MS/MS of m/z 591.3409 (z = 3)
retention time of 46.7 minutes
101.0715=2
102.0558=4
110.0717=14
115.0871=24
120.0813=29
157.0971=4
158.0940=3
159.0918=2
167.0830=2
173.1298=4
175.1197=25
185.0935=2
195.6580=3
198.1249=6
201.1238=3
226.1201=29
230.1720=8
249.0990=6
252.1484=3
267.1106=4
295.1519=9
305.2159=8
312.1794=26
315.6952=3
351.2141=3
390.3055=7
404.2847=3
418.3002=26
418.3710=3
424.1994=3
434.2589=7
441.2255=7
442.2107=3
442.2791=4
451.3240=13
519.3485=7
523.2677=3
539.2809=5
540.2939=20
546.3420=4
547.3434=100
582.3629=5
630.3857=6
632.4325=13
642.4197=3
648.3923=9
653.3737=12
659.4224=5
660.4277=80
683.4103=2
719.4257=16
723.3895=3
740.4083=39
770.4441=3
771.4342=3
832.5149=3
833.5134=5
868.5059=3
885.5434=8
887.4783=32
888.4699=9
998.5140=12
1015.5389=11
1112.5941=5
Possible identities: {"(tmtpro)-IELPQFSIVEHR": 0.99}
Protein: Gamma-aminobutyric acid receptor subunit beta-3 (Gabrb3, P63080)
Protein positions: 206-217
Protein's organism: Mus musculus
Neutral mass: 1771.001 Da
Order not fixed by the main ion series: none
Assignments:
imm Q: 101.0715
imm E: 102.0558
imm H: 110.0717
imm F: 120.0813
y1-NH3: 158.0940
SI-CO internal: 173.1298
y1: 175.1197
PQ-CO internal: 198.1249
SI internal: 201.1238
PQ internal: 226.1201
EH-H2O internal: 249.0990
EH internal: 267.1106
y2-NH3: 295.1519
cleaved tag: 305.2159
y2: 312.1794
a1: 390.3055
b1: 418.3002
y3-NH3: 424.1994
y3: 441.2255
a2: 519.3485
y4-NH3: 523.2677
y4: 540.2939
b2: 547.3434
a3: 632.4325
b3-H2O: 642.4197
y5: 653.3737
b3: 660.4277
y6: 740.4083
b5-NH3: 868.5059
b5: 885.5434
y7: 887.4783
y8-NH3: 998.5140
y8: 1015.5389
y9: 1112.5941

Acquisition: The sample analysed here came from Mus musculus. Conditions of this sample: material: medial prefrontal cortex. Proteins were digested with trypsin. The measurements were made on Orbitrap Fusion Lumos.